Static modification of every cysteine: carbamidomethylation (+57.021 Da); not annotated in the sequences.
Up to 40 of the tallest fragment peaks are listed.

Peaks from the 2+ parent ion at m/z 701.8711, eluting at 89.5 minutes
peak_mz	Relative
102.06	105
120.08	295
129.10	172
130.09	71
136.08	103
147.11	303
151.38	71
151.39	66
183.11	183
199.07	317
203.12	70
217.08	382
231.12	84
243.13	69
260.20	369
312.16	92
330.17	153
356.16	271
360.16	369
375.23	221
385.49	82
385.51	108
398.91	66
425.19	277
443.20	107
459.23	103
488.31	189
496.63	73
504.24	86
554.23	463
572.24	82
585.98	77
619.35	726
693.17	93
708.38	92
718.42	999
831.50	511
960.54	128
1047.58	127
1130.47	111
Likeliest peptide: (pyro)-QMLSEIVMLDLK
ID confidence: confident, 99%
Elemental formula: C62H107N13O19S2
Bonds covered: 9 of 11
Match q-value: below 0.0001
Neutral mass: 1401.728 Da
Identified fragments:
m/z 102.06: immonium E
m/z 129.10: y1-H2O
m/z 130.09: y1-NH3
m/z 147.11: y1
m/z 199.07: int SE-H2O
m/z 203.12: int VM-CO
m/z 217.08: int SE
m/z 231.12: int VM
m/z 243.13: int EI
m/z 260.20: y2
m/z 312.16: int LSE-H2O
m/z 330.17: int LSE
m/z 356.16: b3
m/z 360.16: int MLD
m/z 375.23: y3
m/z 425.19: b4-H2O
m/z 443.20: b4
m/z 459.23: int VMLD
m/z 488.31: y4
m/z 554.23: b5-H2O
m/z 572.24: b5
m/z 619.35: y5
m/z 718.42: y6
m/z 831.50: y7
m/z 960.54: y8
m/z 1047.58: y9

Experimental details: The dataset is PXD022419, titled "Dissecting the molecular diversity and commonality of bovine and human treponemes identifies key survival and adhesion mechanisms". Sample details: organism: Treponema phagedenis; material: cell pellet. Protein digestion was performed with trypsin. Note that the instrument was Q Exactive.